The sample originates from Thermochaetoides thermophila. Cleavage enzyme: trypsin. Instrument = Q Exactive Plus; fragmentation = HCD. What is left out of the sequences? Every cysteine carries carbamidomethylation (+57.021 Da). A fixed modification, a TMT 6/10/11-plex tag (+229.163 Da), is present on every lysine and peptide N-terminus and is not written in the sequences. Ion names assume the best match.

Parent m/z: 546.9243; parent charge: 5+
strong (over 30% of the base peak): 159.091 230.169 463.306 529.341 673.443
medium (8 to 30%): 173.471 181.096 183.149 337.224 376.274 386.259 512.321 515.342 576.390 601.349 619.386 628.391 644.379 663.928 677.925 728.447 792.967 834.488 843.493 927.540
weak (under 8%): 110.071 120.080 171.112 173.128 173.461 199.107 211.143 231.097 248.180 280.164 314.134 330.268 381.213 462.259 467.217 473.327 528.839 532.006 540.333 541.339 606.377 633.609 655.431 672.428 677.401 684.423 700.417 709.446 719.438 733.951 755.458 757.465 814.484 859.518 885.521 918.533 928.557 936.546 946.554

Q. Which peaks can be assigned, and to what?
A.
- 159.091: Imm-W
- 171.112: int(PT-CO)
- 181.096: int(PT-H2O)
- 183.149: int(PL-CO)
- 199.107: int(PT)
- 211.143: int(PL)
- 230.169: whole tag
- 231.097: int(TE)
- 337.224: y4^2
- 376.274: y1
- 386.259: b2
- 463.306: y2
- 529.341: b7^2
- 576.390: y3
- 601.349: b5
- 619.386: b9-H2O^2
- 628.391: b9^2
- 655.431: y4-H2O
- 673.443: y4
- 677.925: b10^2
- 700.417: b6
- 719.438: b11-H2O^2
- 728.447: b11^2
- 792.967: b12^2
- 834.488: b13-H2O^2
- 843.493: b13^2
- 859.518: y5
- 927.540: b15-H2O^2
- 936.546: b15^2
- 946.554: y6

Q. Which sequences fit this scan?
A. VGTGGVKPTVTETVSWPLSK (confidence 99%)

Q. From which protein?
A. Cytochrome oxidase c assembly-domain-containing protein (CTHT_0044980, G0S990, Chaetomium thermophilum), residues 230 to 249.

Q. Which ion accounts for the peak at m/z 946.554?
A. Ion: y6. m/z: 946.554. Corresponds to the last 6 residues (SWPLSK), charge 1+.